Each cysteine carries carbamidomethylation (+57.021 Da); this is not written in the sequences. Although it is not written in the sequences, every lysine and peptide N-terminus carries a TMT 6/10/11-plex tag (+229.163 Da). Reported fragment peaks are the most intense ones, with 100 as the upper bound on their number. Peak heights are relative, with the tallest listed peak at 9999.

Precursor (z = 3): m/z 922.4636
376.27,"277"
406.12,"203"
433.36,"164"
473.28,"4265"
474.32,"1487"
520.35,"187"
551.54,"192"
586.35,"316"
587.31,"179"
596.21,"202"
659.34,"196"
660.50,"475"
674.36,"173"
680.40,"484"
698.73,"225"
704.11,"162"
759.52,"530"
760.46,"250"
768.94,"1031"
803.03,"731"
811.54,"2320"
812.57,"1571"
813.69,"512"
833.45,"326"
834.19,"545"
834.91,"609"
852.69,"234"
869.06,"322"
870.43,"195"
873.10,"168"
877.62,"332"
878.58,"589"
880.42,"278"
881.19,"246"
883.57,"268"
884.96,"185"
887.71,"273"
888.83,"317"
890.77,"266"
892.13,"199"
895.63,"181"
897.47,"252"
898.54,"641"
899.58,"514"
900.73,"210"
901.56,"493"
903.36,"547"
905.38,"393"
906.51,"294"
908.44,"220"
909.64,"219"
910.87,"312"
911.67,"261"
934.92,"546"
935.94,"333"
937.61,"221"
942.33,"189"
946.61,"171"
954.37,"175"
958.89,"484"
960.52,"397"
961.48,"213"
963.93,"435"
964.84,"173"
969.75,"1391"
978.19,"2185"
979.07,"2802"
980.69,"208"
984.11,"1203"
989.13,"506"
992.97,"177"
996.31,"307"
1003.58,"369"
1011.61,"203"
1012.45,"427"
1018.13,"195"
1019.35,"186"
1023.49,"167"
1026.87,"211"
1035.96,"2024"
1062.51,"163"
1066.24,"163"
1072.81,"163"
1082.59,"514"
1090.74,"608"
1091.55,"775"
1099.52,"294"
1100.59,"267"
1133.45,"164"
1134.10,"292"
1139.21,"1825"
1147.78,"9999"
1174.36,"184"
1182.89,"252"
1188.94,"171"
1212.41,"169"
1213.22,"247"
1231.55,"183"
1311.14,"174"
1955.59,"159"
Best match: FCHQLFQESEMSNSPQIPK (confidence 99%)
Modifications: only the fixed ones
Elemental formula: C116[13C]8H191N29[15N]2O36S2
Precursor error: -1.0 ppm
Intensity explained: 30%
Bond coverage: 10 of 18
Species: Saccharomyces cerevisiae
Observed mass: 2764.369 Da
Order not fixed by the main ion series: F1-F6, Q7-E8, E10-M11, P15-Q16
Fragment ions:
* 376.27 = y1+
* 473.28 = y2+
* 474.32 = y2+ isotope
* 586.35 = y3+
* 660.50 = b8++
* 680.40 = y10++
* 811.54 = y5+
* 812.57 = y5+ isotope
* 852.69 = y13++
* 877.62 = b12++
* 897.47 = b5-H2O+
* 898.54 = y6+
* 969.75 = b14-NH3++
* 978.19 = b14++
* 1012.45 = y7+
* 1090.74 = b16++
* 1099.52 = y8+

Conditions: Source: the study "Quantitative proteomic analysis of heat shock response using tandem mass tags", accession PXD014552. Sample organism: Saccharomyces cerevisiae. The sample: run type: fraction series; method: TMT 2-plex, multinotch SPS-MS3, Orbitrap Fusion; fraction: super-fraction 7. The fragment scans are low resolution (about ±0.5 m/z).